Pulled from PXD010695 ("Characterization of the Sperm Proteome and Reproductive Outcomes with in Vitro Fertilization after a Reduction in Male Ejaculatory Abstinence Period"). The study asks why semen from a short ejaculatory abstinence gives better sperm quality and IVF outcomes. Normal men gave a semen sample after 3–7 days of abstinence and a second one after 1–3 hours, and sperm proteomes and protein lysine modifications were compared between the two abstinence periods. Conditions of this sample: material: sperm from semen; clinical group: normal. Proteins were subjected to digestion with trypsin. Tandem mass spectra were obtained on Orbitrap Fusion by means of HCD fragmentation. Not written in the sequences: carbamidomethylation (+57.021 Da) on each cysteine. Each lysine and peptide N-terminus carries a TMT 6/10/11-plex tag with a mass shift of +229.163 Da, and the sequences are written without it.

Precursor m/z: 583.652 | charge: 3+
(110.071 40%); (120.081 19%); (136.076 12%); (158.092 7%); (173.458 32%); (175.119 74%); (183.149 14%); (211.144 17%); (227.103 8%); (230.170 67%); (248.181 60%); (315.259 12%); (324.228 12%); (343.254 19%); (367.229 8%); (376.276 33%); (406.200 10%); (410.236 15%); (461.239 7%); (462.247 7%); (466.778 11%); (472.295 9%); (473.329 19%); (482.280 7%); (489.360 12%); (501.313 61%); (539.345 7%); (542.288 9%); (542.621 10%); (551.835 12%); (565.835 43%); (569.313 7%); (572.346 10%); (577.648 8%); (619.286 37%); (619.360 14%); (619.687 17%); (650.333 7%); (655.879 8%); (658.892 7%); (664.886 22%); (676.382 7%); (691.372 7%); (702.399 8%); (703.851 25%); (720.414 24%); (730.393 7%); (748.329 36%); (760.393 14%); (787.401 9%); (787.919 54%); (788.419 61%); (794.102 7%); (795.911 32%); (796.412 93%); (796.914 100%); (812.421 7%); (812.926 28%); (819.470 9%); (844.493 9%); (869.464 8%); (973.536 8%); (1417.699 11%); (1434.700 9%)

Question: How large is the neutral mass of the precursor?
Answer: Computed: 1747.934 Da. Method: (m/z − 1.00728) × 3.

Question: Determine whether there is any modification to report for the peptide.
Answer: No, none to report.

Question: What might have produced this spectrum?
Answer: LWKDEPTMDR (almost certain, 99%)

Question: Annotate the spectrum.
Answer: 158.092 -> y(1)-17, 175.119 -> y(1), 230.170 -> tag ion, 315.259 -> a(1), 343.254 -> b(1), 501.313 -> b(4)^2+, 565.835 -> b(5)^2+, 577.648 -> parent-18^3+, 619.286 -> y(5), 655.879 -> b(7)-18^2+, 664.886 -> b(7)^2+, 703.851 -> y(9)^2+, 748.329 -> y(6), 787.919 -> b(9)^2+, 788.419 -> internal WKDE

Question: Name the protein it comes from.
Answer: Rab-3A-interacting protein (RAB3IP, Q96QF0), residues 323 to 332.

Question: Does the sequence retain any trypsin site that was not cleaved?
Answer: missed=1; after K3.

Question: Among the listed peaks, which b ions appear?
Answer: b1, b4, b5, b7 and b9.

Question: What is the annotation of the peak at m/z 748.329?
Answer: The identity of the m/z 748.329 peak is y(6): the last 6 residues (EPTMDR), charge 1+.